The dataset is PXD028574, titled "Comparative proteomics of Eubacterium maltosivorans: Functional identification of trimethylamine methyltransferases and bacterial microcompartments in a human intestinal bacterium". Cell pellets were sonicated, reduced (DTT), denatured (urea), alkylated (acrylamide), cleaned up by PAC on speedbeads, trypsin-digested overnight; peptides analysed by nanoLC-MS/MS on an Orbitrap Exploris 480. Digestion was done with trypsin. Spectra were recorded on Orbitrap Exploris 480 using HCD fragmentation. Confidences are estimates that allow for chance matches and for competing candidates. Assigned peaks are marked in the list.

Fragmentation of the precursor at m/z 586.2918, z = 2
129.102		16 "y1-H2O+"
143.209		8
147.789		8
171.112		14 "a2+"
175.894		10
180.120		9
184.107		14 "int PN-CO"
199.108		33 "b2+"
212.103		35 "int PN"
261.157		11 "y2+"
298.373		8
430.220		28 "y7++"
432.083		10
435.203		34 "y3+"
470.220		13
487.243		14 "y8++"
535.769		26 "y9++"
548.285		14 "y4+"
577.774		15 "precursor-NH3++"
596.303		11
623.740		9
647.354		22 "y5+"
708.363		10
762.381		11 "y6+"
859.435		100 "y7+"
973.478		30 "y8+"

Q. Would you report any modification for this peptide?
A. Yes, this peptide carries propionamide on C8.

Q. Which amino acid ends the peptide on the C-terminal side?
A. Lysine, K.

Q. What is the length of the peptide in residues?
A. Number of residues: 10.

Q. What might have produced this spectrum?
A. TPNPDVLC[Propionamide]NK
Probability correct: 0.90